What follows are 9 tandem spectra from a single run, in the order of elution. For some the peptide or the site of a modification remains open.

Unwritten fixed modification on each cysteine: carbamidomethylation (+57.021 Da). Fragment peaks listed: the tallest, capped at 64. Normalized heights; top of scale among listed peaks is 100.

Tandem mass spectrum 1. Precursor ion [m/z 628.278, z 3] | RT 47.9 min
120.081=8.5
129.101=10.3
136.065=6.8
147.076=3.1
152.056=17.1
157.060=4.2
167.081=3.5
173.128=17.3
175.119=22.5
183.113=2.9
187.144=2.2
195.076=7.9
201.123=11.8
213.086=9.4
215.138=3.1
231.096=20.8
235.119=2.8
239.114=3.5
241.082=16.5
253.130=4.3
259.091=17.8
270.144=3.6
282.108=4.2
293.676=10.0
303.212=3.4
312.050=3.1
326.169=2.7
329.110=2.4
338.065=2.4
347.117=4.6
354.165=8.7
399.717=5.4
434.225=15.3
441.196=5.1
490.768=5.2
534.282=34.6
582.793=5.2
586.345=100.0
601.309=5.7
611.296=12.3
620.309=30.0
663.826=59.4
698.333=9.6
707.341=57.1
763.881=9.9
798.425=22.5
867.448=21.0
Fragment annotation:
m/z 175.119: y(1) +R
m/z 303.212: y(2) +K
m/z 586.345: y(4) +PW
m/z 293.676: y(4)++
m/z 798.425: y(6) +PD
m/z 399.717: y(6)++
m/z 259.091: b(2) +EE
m/z 867.448: y(7)-H3PO4
m/z 434.225: y(7)-H3PO4++
m/z 490.768: y(8)-H3PO4++
m/z 534.282: y(9)-H3PO4++
m/z 620.309: y(11)-H3PO4++
m/z 663.826: y(12)-H3PO4++
m/z 707.341: y(13)-H3PO4++
m/z 763.881: y(14)-H3PO4++
m/z 241.082: b(2)-H2O
m/z 354.165: b(3)-H2O
m/z 441.196: b(4)-H2O
m/z 231.096: a(2)
m/z 173.128: LS-CO internal
m/z 183.113: LS-H2O internal
m/z 201.123: LS internal
m/z 213.086: PD internal
m/z 347.117: SSGD internal
Sequences that fit:
#1 EELSSGDSLS(ph)PDPWKR (0.99)

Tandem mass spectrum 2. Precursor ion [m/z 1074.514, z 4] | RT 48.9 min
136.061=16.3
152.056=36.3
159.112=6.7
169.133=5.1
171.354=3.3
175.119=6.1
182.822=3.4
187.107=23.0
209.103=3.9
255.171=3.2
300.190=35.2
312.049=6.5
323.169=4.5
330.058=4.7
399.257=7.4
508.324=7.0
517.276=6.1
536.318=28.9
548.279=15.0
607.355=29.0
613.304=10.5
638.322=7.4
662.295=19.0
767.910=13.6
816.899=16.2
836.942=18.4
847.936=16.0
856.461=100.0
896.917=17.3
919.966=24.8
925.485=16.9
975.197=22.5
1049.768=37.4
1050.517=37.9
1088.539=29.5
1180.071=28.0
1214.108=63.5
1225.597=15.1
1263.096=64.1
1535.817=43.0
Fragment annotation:
m/z 175.119: y(1) +R
m/z 856.461: y(7)
m/z 662.295: y(10)++ +HYS(ph)
m/z 816.899: y(13)++ +PVI
m/z 1180.071: y(20)++
m/z 187.107: b(2) +SV
m/z 300.190: b(3) +L
m/z 399.257: b(4) +V
m/z 536.318: b(5) +H
m/z 607.355: b(6) +A
m/z 1535.817: b(16)
m/z 836.942: b(17)++ +H
m/z 925.485: y(8)-H3PO4
m/z 1088.539: y(9)-H3PO4
m/z 1225.597: y(10)-H3PO4
m/z 613.304: y(10)-H3PO4++
m/z 767.910: y(13)-H3PO4++
m/z 1263.096: y(22)-H3PO4++
m/z 159.112: a(2)
m/z 508.324: a(5)
m/z 209.103: HA internal
Sequences that fit:
#1 SVLVHAGSQGQSSALLHPS(ph)PTNQQASPVIHYS(ph)PTNQQLR (0.70)
#2 SVLVHAGSQGQSSALLHPSPTNQQAS(ph)PVIHYS(ph)PTNQQLR (0.15)
The peaks do not settle the modification site.

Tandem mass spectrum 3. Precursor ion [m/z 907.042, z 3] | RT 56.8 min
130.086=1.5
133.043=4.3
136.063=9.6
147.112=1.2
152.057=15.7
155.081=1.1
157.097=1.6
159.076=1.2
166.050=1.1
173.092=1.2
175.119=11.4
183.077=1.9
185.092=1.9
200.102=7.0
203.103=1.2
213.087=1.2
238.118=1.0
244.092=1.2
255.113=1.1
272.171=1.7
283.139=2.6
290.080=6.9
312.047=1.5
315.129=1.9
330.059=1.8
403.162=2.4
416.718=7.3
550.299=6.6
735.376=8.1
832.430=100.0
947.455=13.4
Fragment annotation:
m/z 175.119: y(1) +R
m/z 550.299: y(4) +FID
m/z 735.376: y(6) +GQ
m/z 832.430: y(7) +P
m/z 416.718: y(7)++
m/z 947.455: y(8) +D
m/z 200.102: b(2) +AQ
m/z 315.129: b(3) +D
m/z 183.077: b(2)-NH3
m/z 155.081: PG internal
m/z 157.097: VG internal
m/z 185.092: DP-CO internal
m/z 213.087: DP internal
m/z 244.092: QD internal
m/z 283.139: PGQ internal
m/z 290.080: CE internal
m/z 403.162: CEL internal
m/z 133.043: imm C(cam)
Sequences that fit:
#1 AQDS(ph)VGRSDNEMCELDPGQFIDR (0.55)
#2 AQDSVGRS(ph)DNEMCELDPGQFIDR (0.35)
The peaks do not settle the modification site.

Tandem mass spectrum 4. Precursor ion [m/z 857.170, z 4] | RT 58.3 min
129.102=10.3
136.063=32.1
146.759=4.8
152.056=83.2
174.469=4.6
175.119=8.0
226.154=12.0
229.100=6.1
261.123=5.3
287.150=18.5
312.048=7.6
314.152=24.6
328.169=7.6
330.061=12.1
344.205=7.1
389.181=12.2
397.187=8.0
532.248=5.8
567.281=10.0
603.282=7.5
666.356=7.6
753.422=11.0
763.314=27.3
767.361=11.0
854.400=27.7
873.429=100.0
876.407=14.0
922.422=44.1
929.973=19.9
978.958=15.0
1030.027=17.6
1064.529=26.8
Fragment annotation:
m/z 175.119: y(1) +R
m/z 567.281: y(5)
m/z 767.361: y(7) +AE
m/z 854.400: y(8) +S
m/z 1064.529: y(10) +PL
m/z 922.422: y(18)++
m/z 978.958: y(19)++ +L
m/z 873.429: y(18)-H3PO4++
m/z 929.973: y(19)-H3PO4++
m/z 1030.027: y(21)-H3PO4++
m/z 397.187: b(3)-NH3
m/z 287.150: a(2)
m/z 226.154: PK internal
m/z 229.100: PM internal
m/z 328.169: PMV internal
Sequences that fit:
#1 QWVESSPKPMVSLLGSGRPTGS(ph)PLSAEFSGTR (0.70)
#2 QWVESSPKPMVSLLGS(ph)GRPTGSPLSAEFSGTR (0.10)
#3 QWVESSPKPMVSLLGSGRPT(ph)GSPLSAEFSGTR (0.10)
The peaks do not settle the modification site.

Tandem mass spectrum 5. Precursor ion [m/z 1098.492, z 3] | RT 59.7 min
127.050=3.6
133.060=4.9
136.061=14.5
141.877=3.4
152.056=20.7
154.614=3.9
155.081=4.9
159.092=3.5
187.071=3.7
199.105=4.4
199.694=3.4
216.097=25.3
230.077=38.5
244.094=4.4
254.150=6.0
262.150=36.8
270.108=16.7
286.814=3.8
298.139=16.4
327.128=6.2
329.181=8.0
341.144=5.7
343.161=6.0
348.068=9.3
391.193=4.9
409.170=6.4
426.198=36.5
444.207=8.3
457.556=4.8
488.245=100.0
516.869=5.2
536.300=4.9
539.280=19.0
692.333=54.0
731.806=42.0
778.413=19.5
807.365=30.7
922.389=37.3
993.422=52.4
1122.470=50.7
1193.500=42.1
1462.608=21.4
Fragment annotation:
m/z 262.150: y(2) +SR
m/z 391.193: y(3) +E
m/z 488.245: y(4) +P
m/z 692.333: y(6) +GF
m/z 807.365: y(7) +D
m/z 922.389: y(8) +D
m/z 993.422: y(9) +A
m/z 1122.470: y(10) +E
m/z 1193.500: y(11) +A
m/z 1462.608: y(14) +PGD
m/z 731.806: y(14)++
m/z 216.097: b(2) +SQ
m/z 329.181: b(3) +L
m/z 778.413: b(7)
m/z 155.081: GP internal
m/z 187.071: DA internal
m/z 244.094: GDA internal
m/z 270.108: PGD internal
m/z 327.128: GPGD internal
m/z 341.144: PGDA internal
Sequences that fit:
#1 SQLQALHIGLDSSS(ph)IGSGPGDAEADDGFPESR (0.30)
#2 SQLQALHIGLDS(ph)SSIGSGPGDAEADDGFPESR (0.25)
#3 SQLQALHIGLDSS(ph)SIGSGPGDAEADDGFPESR (0.20)
#4 SQLQALHIGLDSSSIGS(ph)GPGDAEADDGFPESR (0.15)
The peaks do not settle the modification site.

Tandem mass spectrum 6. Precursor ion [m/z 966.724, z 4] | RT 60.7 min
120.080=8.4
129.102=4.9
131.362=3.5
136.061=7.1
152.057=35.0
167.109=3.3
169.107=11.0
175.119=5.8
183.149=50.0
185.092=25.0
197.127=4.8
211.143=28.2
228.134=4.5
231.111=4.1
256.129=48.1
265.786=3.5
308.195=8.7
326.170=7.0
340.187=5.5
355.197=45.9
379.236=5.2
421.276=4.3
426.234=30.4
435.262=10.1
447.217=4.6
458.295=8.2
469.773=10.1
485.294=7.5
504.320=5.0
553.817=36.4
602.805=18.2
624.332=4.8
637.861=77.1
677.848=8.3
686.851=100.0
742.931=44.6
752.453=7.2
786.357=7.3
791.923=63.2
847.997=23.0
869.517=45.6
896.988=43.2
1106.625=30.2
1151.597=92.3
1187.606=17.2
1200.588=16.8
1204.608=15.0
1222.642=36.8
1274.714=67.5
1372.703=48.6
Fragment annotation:
m/z 458.295: y(4)
m/z 869.517: y(8)
m/z 435.262: y(8)++
m/z 1204.608: y(11) +PAS(ph)
m/z 602.805: y(11)++
m/z 1372.703: y(13) +PA
m/z 686.851: y(13)++
m/z 791.923: y(15)++ +PI
m/z 896.988: y(17)++ +PI
m/z 129.102: y(1)-H2O
m/z 469.773: y(9)-H3PO4++
m/z 1106.625: y(11)-H3PO4
m/z 553.817: y(11)-H3PO4++
m/z 1274.714: y(13)-H3PO4
m/z 637.861: y(13)-H3PO4++
m/z 677.848: y(13)-H2O++
m/z 742.931: y(15)-H3PO4++
m/z 847.997: y(17)-H3PO4++
m/z 231.111: a(3)
m/z 183.149: PL-CO internal
m/z 185.092: PS internal
m/z 197.127: PV internal
m/z 211.143: PL internal
m/z 256.129: PSA internal
m/z 308.195: PIP internal
m/z 326.170: PLD internal
m/z 340.187: LEP internal
m/z 379.236: PIPA internal
m/z 624.332: PVGQLE internal
Sequences that fit:
#1 GSNPLDGRDS(ph)PSAGGPVGQLEPIPIPAPAS(ph)PGTRPTLK (0.50)
#2 GS(ph)NPLDGRDSPSAGGPVGQLEPIPIPAPAS(ph)PGTRPTLK (0.05)
The peaks do not settle the modification site.

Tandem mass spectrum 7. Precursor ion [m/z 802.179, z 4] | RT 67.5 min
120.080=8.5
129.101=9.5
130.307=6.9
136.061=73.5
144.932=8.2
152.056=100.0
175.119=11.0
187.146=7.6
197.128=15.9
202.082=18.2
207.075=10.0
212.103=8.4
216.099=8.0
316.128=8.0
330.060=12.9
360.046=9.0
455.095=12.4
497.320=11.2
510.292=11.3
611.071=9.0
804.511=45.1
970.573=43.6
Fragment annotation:
m/z 175.119: y(1) +R
m/z 497.320: y(4) +PPK
m/z 804.511: y(7) +PPL
m/z 202.082: b(2) +NS
m/z 316.128: b(3) +N
m/z 970.573: y(9)-H3PO4
m/z 510.292: PVIAE internal
Sequences that fit:
#1 NSNPVIAELSQAINSGTLLSKPS(ph)PPLPPKR (0.55)

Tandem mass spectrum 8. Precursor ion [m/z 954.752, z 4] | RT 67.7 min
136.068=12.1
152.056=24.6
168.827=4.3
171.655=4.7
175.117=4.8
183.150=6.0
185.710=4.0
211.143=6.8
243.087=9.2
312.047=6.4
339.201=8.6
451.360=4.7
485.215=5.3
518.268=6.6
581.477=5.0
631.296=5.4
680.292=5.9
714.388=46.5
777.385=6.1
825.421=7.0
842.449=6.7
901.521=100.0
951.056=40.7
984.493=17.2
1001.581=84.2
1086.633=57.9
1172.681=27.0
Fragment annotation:
m/z 175.117: y(1) +R
m/z 518.268: y(4) +TQN
m/z 714.388: y(6) +PV
m/z 842.449: y(7) +Q
m/z 901.521: y(16)++
m/z 951.056: y(17)++ +V
m/z 1001.581: y(18)++ +T
m/z 1086.633: y(20)++ +GL
m/z 1172.681: y(22)++ +TA
m/z 680.292: b(11)++
m/z 825.421: y(7)-NH3
m/z 485.215: b(5)-H3PO4
m/z 631.296: b(11)-H3PO4++
m/z 183.150: PL-CO internal
m/z 211.143: PL internal
m/z 339.201: PLQ internal
Sequences that fit:
#1 S(ph)MGNLLEKENYLTAGLTVGQVRPLVPLQPVTQNR (0.85)

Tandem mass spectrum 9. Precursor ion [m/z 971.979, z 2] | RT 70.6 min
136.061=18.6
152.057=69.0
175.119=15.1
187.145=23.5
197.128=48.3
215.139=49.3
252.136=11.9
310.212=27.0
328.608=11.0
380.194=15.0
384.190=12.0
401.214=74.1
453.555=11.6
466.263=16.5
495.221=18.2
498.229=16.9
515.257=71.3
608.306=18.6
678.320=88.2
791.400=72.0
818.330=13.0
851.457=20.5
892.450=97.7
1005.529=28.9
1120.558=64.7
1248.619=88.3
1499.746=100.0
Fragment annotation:
m/z 175.119: y(1) +R
m/z 401.214: y(3) +PE
m/z 515.257: y(4) +N
m/z 678.320: y(5) +Y
m/z 791.400: y(6) +L
m/z 892.450: y(7) +T
m/z 1005.529: y(8) +L
m/z 1120.558: y(9) +D
m/z 1248.619: y(10) +Q
m/z 215.139: b(2) +IT
m/z 495.221: b(4) +IS(ph)
m/z 384.190: y(3)-NH3
m/z 498.229: y(4)-NH3
m/z 197.128: b(2)-H2O
m/z 310.212: b(3)-H2O
m/z 187.145: a(2)
Sequences that fit:
#1 ITIS(ph)SLQDLTLYNPER (0.80)
#2 ITISS(ph)LQDLTLYNPER (0.15)
The peaks do not settle the modification site.

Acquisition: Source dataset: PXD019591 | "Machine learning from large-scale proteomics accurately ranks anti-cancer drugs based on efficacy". Species of origin: Homo sapiens. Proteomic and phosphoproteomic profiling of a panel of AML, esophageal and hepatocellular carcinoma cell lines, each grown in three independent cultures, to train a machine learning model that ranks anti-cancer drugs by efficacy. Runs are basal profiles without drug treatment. Conditions of this sample: material: cancer cell line. Protein cleavage by trypsin. Recorded on Q Exactive Plus.